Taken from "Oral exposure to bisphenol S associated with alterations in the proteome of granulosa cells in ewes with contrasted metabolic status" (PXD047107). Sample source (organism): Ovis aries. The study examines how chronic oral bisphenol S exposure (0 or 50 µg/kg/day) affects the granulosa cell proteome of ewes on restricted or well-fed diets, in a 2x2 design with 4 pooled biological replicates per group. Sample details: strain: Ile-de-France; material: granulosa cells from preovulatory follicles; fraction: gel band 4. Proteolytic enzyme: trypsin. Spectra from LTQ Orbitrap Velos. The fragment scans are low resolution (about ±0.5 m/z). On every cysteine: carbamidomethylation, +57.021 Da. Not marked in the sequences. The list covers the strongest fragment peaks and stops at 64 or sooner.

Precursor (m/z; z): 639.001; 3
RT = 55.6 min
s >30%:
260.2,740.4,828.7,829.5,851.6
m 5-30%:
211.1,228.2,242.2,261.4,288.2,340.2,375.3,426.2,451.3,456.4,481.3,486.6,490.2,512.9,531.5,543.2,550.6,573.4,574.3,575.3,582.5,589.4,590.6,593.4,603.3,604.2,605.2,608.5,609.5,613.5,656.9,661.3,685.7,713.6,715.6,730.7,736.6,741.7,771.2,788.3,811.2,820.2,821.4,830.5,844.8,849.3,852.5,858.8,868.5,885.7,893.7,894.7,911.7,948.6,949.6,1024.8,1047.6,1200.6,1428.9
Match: KVLDSFSNGVQHLDDLK [near certain, 99%]
Mods: none
Molecular formula: C84H135N23O28
Monoisotopic mass: 1913.9847 Da
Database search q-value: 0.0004
Neutral mass: 1913.981 Da
Marked peaks: 228.2: b2, 242.2: y2-H2O, 260.2: y2, 375.3: y3, 456.4: b4, 512.9: y9(2+), 603.3: y5, 613.5: y11(2+), 656.9: b12(2+), 713.6: b13(2+), 730.7: y13(2+), 740.4: y6, 771.2: b14(2+), 788.3: y14(2+), 828.7: b15(2+), 844.8: y15(2+), 851.6: y7-NH3, 852.5: y7-NH3 13C, 868.5: y7, 948.6: b9, 1047.6: b10